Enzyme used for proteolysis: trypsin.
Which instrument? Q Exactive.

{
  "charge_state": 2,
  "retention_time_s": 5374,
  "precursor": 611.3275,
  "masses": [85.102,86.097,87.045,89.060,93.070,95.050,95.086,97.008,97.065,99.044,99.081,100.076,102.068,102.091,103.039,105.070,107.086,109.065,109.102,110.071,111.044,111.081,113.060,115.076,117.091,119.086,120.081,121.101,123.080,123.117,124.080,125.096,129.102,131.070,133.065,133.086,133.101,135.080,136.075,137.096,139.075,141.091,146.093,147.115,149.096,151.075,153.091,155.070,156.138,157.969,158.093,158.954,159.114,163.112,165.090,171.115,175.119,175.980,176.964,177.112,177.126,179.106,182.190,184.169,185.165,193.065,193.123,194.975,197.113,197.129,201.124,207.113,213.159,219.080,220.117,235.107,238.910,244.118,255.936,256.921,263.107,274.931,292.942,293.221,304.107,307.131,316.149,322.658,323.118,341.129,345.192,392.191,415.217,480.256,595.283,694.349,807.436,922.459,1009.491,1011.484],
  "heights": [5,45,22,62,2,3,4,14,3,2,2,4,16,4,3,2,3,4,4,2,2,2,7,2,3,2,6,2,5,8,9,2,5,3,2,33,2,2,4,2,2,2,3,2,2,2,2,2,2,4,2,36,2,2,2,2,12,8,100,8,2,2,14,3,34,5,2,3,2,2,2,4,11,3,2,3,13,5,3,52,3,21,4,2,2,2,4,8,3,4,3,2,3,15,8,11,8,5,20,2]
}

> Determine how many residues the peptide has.
Length: 11 residues.

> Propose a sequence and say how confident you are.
{"LVSDIVDAYAR": "99%"}

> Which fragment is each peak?
175.12 [y1]; 480.26 [y4]; 595.28 [y5]; 694.35 [y6]; 807.44 [y7]; 922.46 [y8]; 1009.49 [y9]; 213.16 [b2]; 415.22 [b4]; 158.09 [y1-NH3]; 392.19 [y3-NH3]; 185.17 [a2]; 316.15 [int SDI]; 86.10 [imm L/I]; 136.08 [imm Y]

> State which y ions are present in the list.
y1, y4, y5, y6, y7, y8 and y9.

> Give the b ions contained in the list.
b2 and b4.

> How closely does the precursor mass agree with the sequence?
Taking 611.3273 as the calculated m/z, the error equals +0.3 ppm.